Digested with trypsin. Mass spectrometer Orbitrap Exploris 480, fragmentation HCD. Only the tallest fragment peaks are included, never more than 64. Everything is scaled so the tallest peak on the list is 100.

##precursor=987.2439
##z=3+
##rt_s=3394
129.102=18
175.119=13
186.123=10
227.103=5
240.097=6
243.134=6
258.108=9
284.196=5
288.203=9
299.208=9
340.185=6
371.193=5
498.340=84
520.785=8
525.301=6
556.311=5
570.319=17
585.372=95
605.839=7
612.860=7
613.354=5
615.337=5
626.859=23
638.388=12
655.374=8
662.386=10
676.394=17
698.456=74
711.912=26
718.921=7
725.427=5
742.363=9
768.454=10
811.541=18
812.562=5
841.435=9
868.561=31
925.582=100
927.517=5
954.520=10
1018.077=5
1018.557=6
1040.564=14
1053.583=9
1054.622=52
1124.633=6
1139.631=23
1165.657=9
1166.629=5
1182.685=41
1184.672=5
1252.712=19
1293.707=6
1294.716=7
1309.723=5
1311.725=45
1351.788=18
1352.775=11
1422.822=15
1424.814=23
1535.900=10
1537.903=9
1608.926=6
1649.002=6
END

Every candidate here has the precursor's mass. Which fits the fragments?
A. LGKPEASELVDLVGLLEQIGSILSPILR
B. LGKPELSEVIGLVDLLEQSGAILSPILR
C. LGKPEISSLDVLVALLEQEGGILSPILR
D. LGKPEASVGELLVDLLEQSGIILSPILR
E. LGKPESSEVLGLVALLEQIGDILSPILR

Candidate C. b and y ions matched to peaks: 9 for A, 10 for B, 31 for C, 10 for D and 14 for E.

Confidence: almost certain, 99%
Labelled peaks: y1 +R at 175.119, y2 +L at 288.203, y4 +PI at 498.340, y5 +S at 585.372, y6 +L at 698.456, y7 +I at 811.541, y8 +G at 868.561, y9 +G at 925.582, y10 +E at 1054.622, y11 +Q at 1182.685, y12 +E at 1311.725, y13 +L at 1424.814, y14 +L at 1537.903, y15 +A at 1608.926, b3 +LGK at 299.208, b5 +PE at 525.301, b6 +I at 638.388, b10 at 1040.564, b10²⁺ at 520.785, b11 +V at 1139.631, b11²⁺ at 570.319, b12 +L at 1252.712, b12²⁺ at 626.859, b13 +V at 1351.788, b13²⁺ at 676.394, b14 +A at 1422.822, b14²⁺ at 711.912, b15 +L at 1535.900, b15²⁺ at 768.454, b16 +L at 1649.002, b19²⁺ +EQE at 1018.077, y11-NH3 at 1165.657, y12-H2O at 1293.707, internal-GK at 186.123, internal-PE at 227.103, internal-EQ-H2O at 240.097, internal-EI at 243.134, internal-EQ at 258.108, internal-LVA at 284.196, internal-PEI at 340.185, internal-LEQ at 371.193, y12-H2O iso1 at 1294.716